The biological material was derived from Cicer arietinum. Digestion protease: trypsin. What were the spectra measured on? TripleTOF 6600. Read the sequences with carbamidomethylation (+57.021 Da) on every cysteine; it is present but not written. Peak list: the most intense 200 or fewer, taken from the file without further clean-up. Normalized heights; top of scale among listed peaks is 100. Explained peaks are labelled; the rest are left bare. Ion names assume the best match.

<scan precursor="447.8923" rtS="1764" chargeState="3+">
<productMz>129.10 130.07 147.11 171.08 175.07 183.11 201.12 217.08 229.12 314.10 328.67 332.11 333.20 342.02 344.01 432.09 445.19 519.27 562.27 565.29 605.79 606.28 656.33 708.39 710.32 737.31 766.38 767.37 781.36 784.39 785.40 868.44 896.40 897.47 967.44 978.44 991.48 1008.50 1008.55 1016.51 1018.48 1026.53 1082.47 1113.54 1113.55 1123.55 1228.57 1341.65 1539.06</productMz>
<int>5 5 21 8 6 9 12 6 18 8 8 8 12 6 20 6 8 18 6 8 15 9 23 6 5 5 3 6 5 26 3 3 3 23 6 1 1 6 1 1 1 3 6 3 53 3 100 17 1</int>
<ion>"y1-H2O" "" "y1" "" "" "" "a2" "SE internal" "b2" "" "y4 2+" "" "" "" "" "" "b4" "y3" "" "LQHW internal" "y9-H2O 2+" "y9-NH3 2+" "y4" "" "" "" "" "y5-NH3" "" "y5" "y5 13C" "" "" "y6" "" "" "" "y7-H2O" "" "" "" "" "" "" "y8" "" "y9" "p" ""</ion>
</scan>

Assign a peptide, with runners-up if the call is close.
IDSELQHWWK
Reliability: high, 99%

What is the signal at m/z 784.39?
Peak at m/z 784.39, assigned y5: the last 5 residues (QHWWK), charge 1+.

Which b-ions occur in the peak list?
b2 and b4.

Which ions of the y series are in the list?
y1, y3, y4, y5, y6, y8 and y9.

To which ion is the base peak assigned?
mz=1228.57; ion=y9; description=the last 9 residues (DSELQHWWK), charge 1+